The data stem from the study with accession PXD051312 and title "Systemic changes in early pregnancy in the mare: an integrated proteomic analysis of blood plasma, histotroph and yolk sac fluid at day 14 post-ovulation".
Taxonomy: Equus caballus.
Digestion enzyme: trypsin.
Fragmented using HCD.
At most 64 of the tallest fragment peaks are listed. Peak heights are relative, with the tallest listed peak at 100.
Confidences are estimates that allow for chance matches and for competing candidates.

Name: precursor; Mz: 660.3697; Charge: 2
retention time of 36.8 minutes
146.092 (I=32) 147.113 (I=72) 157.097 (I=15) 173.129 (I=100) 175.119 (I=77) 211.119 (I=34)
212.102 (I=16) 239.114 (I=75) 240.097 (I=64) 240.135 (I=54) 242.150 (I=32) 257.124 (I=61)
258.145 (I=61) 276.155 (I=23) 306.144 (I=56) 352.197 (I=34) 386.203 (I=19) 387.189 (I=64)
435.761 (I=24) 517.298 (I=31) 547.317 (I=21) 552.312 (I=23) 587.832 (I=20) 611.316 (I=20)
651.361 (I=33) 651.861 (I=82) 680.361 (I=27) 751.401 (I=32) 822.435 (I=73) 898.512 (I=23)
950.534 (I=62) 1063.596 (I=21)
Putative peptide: QQIKAAYLQEK (high)
Modifications: none; Molecular formula: C59H98N16O18; Intensity explained: 70%; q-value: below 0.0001
Labelled peaks:
- 147.113: y1 +K
- 276.155: y2 +E
- 517.298: y4 +LQ
- 680.361: y5 +Y
- 751.401: y6 +A
- 822.435: y7 +A
- 950.534: y8 +K
- 257.124: b2 +QQ
- 258.145: y2-H2O
- 386.203: y3-H2O
- 387.189: y3-NH3
- 587.832: y10-NH3²⁺
- 239.114: b2-H2O
- 240.097: b2-NH3
- 352.197: b3-H2O
- 552.312: b5-NH3
- 898.512: b8-H2O
- 651.361: parent-H2O²⁺
- 651.861: parent-NH3²⁺
- 242.150: int. QI
- 306.144: int. AAY